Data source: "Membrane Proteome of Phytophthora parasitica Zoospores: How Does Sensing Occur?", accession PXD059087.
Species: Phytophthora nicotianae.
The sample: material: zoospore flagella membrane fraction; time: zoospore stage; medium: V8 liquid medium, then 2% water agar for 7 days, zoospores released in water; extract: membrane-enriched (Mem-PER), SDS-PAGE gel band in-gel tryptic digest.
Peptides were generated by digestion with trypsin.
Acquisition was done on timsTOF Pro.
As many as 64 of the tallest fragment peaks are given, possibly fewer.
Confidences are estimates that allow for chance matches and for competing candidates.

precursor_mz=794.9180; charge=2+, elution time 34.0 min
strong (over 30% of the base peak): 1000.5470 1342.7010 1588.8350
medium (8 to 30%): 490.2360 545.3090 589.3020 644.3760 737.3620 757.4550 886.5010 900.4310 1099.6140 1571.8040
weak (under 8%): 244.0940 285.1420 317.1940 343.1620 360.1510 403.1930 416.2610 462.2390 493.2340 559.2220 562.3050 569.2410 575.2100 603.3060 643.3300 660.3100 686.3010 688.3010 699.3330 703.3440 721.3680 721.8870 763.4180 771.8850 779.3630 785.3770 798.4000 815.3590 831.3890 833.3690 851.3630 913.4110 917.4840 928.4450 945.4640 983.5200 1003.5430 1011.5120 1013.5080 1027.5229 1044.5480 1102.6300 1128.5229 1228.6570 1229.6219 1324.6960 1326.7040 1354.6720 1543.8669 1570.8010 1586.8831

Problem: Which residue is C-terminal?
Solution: R (arginine).

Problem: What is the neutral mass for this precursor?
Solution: Neutral mass: 1587.821 Da; formula: (m/z − 1.00728) × 2.

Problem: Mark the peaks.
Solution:
ion	m/z
y3+	317.19
y4+	416.26
y5+	545.31
y6+	644.38
y7+	757.46
y8+	886.50
y9+	1000.55
y10+	1099.61
y11+	1228.66
y12+	1342.70
b4+	490.24
b5+	589.30
b6+	703.34
b8+	945.46
b9+	1044.55
y9-NH3+	983.52
y12-H2O+	1324.70
b7-NH3+	815.36
b8-NH3+	928.45
b9-NH3+	1027.52
a4+	462.24
precursor+	1588.84
internal-NE	244.09
internal-VNE	343.16

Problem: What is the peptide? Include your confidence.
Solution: FVNEVNELVEVAAR
Certainty: confident, 99%

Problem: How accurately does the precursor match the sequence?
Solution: Theoretical m/z 794.9201; mass error -2.7 ppm.

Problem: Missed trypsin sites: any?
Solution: Missed sites: 0.

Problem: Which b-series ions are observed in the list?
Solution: b4, b5, b6, b8 and b9.